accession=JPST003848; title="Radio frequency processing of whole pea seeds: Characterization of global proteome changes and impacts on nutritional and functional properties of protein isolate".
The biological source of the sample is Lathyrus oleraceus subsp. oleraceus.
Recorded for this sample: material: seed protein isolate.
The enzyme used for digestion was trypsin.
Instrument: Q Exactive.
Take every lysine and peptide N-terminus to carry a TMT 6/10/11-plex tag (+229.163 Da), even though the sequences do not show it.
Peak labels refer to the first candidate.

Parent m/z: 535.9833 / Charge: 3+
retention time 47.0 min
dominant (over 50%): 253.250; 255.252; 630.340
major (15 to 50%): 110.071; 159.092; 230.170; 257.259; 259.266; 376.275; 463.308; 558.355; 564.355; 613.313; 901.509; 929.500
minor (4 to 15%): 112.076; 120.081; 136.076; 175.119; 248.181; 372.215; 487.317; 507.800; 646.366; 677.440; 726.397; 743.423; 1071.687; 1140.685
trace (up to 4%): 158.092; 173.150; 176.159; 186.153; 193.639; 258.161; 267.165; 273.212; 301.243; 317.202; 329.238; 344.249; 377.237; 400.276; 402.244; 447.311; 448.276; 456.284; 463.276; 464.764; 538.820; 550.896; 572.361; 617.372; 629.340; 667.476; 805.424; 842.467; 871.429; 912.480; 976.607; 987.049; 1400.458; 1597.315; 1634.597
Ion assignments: 376.275 [y1 +K], 463.308 [y2 +S], 564.355 [y3 +T], 677.440 [y4 +I], 976.607 [y6 +LW], 193.639 [b1²⁺ +R], 258.161 [b2²⁺ +E], 630.340 [b3 +D], 743.423 [b4 +L], 372.215 [b4²⁺], 929.500 [b5 +W], 613.313 [b3-NH3], 726.397 [b4-NH3], 912.480 [b5-NH3], 487.317 [a2], 901.509 [a5], 159.092 [immonium W], 230.170 [whole tag]
Potential peptides:
- REDLWITSK 99%
Precursor mass error: -0.7 ppm; Share of listed intensity explained: 47%; Backbone bonds with an ion: 8 of 8; Neutral mass: 1604.928 Da; Residues the ladder does not order: none